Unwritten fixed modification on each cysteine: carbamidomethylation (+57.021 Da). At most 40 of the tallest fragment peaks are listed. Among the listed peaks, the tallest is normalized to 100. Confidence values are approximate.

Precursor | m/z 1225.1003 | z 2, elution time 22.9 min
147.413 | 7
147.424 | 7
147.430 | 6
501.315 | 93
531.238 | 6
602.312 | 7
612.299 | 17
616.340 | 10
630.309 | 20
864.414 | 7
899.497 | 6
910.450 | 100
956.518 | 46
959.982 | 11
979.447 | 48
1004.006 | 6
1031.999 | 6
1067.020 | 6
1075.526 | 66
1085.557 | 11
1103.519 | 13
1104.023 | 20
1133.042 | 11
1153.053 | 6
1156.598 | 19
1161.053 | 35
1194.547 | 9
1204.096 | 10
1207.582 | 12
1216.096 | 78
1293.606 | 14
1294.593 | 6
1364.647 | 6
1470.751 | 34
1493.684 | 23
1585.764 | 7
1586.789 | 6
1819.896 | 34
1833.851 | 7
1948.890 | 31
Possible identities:
1. LADSGSVPHDSQVAEGPSVDTRPK (prob. 99%)
Calculated monoisotopic mass: 2448.1881 Da
Matched intensity: 88%
Measured neutral mass: 2448.186 Da
Fragment ions: 501.315 -> y4, 531.238 -> b6, 602.312 -> a7, 612.299 -> b7-18, 616.340 -> y5, 630.309 -> b7, 864.414 -> b9, 899.497 -> y8, 910.450 -> y17^2, 956.518 -> y9, 959.982 -> y18^2, 979.447 -> b10, 1031.999 -> y20^2, 1067.020 -> y21-17^2, 1075.526 -> y21^2, 1085.557 -> y10, 1103.519 -> b22^2, 1104.023 -> b22^2 M+1, 1133.042 -> y22^2, 1156.598 -> y11, 1194.547 -> b12, 1216.096 -> parent-18^2, 1293.606 -> b13, 1364.647 -> b14, 1470.751 -> y14, 1493.684 -> b15, 1585.764 -> y15, 1819.896 -> y17, 1833.851 -> b19, 1948.890 -> b20

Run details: Experimental condition: run type: standard. Fragmented by HCD. No biological sample was used; the peptides were synthesised.